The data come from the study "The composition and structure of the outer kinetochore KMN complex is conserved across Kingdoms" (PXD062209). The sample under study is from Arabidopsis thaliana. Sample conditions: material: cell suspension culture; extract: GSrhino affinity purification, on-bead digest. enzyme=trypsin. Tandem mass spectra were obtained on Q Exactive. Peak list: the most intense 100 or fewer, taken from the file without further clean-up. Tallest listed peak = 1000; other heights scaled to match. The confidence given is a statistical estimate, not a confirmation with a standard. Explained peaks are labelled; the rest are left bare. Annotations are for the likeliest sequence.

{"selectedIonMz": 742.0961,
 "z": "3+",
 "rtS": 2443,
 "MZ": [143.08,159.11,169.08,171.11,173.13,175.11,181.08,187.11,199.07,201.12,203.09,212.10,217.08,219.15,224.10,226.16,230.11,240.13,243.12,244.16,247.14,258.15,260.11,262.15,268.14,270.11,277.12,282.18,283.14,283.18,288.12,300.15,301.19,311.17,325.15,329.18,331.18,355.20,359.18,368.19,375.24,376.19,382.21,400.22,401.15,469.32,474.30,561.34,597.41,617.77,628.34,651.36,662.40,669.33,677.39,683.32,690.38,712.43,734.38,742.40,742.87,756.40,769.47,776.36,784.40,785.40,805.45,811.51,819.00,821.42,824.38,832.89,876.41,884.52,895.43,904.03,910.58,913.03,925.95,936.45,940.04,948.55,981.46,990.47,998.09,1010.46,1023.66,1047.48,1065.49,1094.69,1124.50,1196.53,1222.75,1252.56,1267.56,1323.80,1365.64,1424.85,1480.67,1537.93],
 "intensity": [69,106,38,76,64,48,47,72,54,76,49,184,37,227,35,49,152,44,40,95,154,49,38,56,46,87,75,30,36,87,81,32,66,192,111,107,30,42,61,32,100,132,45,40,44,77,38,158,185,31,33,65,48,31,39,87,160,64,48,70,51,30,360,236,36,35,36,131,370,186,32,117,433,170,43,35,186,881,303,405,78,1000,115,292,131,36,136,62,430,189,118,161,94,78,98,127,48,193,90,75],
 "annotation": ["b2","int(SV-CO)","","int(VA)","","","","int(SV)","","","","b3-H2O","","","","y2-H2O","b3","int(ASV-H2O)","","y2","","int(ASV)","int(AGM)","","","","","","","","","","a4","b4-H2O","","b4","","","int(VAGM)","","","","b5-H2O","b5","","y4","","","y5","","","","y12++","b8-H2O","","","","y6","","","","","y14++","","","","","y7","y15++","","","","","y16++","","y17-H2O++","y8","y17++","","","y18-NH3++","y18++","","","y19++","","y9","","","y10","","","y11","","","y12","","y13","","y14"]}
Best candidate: AASVAGMVLTTQAIVVDKPKPK [almost certain]
PTMs: none
Elemental formula: C99H174N26O29S
Monoisotopic mass: 2223.2661 Da
Bond coverage: 18 of 21
Measured neutral mass: 2223.266 Da
Cleavage: one end was not made by the enzyme
Residues whose order the peaks leave open: P19-K20, P21-K22